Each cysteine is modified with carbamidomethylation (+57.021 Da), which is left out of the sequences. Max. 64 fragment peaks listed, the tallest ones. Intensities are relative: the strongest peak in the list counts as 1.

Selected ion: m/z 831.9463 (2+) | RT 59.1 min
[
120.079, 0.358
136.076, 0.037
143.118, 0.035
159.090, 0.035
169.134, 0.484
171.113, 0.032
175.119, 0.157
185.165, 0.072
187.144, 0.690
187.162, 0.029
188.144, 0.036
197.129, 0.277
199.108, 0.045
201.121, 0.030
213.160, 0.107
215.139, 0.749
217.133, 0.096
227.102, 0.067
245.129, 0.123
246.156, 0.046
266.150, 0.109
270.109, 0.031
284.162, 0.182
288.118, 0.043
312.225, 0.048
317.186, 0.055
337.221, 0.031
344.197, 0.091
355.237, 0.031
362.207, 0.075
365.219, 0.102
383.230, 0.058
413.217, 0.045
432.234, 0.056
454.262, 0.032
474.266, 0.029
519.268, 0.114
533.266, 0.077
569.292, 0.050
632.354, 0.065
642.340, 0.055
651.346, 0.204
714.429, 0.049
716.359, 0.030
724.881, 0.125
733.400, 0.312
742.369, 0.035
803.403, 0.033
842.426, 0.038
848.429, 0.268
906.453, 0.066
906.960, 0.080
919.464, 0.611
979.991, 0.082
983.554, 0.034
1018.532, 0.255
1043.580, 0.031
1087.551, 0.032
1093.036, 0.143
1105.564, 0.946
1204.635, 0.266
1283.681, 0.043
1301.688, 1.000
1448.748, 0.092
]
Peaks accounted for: 175.12 y1, 246.16 y2, 432.23 y3, 519.27 y4, 632.35 y5, 733.40 y6, 848.43 y7, 919.46 y8, 1018.53 y9, 1105.56 y10, 1204.64 y11, 1301.69 y12, 651.35 y12^2, 1448.75 y13, 724.88 y13^2, 215.14 b2, 362.21 b3, 1087.55 y10-H2O, 1283.68 y12-H2O, 642.34 y12-H2O^2, 197.13 b2-H2O, 344.20 b3-H2O, 187.14 a2, 143.12 internal-VA-CO, 171.11 internal-VA, 217.13 internal-FP-CO, 245.13 internal-FP, 266.15 internal-PVS-H2O, 270.11 internal-ADT-H2O, 284.16 internal-PVS, 288.12 internal-ADT, 383.23 internal-PVSV, 569.29 internal-PVSVAD, 120.08 immonium F, 159.09 immonium W
Best match: TLFPVSVADTLSWAR
Conf.: 99%
Cleavages seen: 13 of 14
Protein: Methyltransferase (Methylase) putative signal peptide (FRAAL5975, Q0RD73)
Protein positions: 188-202
Organism: Frankia alni
Precursor neutral mass: 1661.878 Da

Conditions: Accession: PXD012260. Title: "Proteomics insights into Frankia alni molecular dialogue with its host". Biological source: Frankia alni ACN14a. Experimental condition: strain: ACN14a. Enzyme: trypsin. Tandem mass spectra were obtained on Q Exactive.